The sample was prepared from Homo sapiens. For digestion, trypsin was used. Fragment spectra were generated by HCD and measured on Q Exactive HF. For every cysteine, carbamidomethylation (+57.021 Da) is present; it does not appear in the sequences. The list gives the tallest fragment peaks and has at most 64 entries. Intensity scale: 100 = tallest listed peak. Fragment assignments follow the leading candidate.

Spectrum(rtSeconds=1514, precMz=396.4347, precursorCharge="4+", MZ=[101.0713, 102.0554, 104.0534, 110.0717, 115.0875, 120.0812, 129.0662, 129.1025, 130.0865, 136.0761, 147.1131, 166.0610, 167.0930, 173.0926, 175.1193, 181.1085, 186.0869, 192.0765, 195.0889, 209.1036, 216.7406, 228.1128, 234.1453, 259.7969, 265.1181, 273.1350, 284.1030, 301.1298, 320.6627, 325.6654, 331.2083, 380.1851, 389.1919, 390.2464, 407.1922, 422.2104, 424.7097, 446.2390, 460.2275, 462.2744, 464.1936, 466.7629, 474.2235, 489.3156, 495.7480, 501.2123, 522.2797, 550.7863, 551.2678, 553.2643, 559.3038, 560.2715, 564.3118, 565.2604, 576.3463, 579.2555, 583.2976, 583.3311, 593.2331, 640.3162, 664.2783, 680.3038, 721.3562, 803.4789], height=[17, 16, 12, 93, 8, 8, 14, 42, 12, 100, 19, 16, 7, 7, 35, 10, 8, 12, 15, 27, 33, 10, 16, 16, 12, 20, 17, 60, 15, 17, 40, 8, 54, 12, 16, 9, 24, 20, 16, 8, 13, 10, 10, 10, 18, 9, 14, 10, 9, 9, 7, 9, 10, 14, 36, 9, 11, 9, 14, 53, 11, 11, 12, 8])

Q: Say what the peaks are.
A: immonium E (102.0554) | immonium H (110.0717) | immonium Y (136.0761) | int(HG-28) (167.0930) | y1 (175.1193) | int(AH-28) (181.1085) | int(HG) (195.0889) | int(AH) (209.1036) | y7^3 (259.7969) | a2 (273.1350) | b2 (301.1298) | y6^2 (320.6627) | y3 (331.2083) | y7-18^2 (380.1851) | y7^2 (389.1919) | y8^2 (424.7097) | y4 (446.2390) | y9^2 (460.2275) | b3 (464.1936) | y10^2 (495.7480) | int(HYEA) (501.2123) | y11-18^2 (551.2678) | y11^2 (560.2715) | y5 (583.2976) | b4 (593.2331) | y6 (640.3162) | b5 (664.2783)

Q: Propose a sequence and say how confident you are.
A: YHYEAAAHGHDGVR
Estimated confidence: almost certain
Probable second peptide in the scan: AGQENISVSKR (3+), giving b2 (129.0662) | y3 (390.2464) | y4 (489.3156) | y5 (576.3463) | y7 (803.4789)